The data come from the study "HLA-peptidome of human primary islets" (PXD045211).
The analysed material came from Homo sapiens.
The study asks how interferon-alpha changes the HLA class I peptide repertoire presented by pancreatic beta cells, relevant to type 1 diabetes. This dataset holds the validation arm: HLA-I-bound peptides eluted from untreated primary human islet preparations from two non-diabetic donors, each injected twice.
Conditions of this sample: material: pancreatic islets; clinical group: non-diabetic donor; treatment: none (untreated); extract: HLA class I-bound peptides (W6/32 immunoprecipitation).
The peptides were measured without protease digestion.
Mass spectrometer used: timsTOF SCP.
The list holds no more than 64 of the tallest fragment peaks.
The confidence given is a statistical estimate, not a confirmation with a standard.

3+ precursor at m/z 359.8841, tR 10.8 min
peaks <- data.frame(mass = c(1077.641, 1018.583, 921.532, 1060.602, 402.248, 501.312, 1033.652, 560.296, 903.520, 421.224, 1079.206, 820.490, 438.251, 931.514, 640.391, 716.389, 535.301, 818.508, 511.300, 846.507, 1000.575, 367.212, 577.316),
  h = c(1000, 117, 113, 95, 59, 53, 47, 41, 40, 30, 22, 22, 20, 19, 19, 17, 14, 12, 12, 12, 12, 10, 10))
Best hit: RTYRVGLGR
Confidence: very strong, 99%
Precursor error: +9.4 ppm; Matched intensity: 80%; Bonds covered: 8 of 8; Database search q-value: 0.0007; From protein: Chymotrypsin-like elastase family member 2A (CELA2A, P08217); Protein positions: 79-87; Neutral mass: 1076.630 Da; Order taken from the database: none
Peak identities:
y4	402.248
y5 +V	501.312
y7 +YR	820.490
y8 +T	921.532
b3 +RTY	421.224
b4 +R	577.316
b6++ +VG	367.212
b7 +L	846.507
b8 +G	903.520
y6-NH3	640.391
b4-NH3	560.296
b6-NH3	716.389
a7	818.508
parent	1077.641